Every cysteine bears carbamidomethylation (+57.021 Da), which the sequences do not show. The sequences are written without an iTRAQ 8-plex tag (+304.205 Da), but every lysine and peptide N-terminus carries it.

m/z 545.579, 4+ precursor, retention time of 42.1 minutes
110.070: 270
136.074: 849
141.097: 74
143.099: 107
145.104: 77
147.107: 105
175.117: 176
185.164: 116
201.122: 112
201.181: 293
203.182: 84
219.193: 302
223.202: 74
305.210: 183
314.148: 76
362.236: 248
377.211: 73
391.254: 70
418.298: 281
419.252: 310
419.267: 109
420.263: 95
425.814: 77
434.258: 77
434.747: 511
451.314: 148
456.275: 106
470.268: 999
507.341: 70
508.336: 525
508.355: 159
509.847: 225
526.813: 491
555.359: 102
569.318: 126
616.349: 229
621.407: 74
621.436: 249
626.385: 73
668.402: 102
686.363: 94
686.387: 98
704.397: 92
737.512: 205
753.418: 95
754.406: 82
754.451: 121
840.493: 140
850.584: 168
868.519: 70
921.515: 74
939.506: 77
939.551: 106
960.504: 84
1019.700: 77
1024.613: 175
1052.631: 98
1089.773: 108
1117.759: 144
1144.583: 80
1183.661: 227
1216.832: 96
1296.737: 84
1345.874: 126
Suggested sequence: LHAQNAIMLYVLGK
Confidence: near certain, 99%
Modifications: only the fixed ones
Elemental formula: C86[13C]14H167N25[15N]2O24S
Calculated mass: 2178.2808 Da
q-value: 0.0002
Species: Arachis hypogaea
Neutral mass: 2178.287 Da
Annotation:
Imm-H	110.07
Imm-Y	136.07
tag ion	305.21
AQN internal	314.15
b1	418.30
b5++	434.75
y1	451.31
b6++	470.27
y2	508.34
b7++	526.81
b2	555.36
b3	626.39
b4	754.45
b6-H2O	921.52
a7	1024.61
b7	1052.63
b8	1183.66
b9	1296.74

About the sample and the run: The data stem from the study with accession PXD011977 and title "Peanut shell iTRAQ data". The sample analysed here came from Arachis hypogaea. Digestion protease: trypsin. The spectra were recorded on TripleTOF 5600.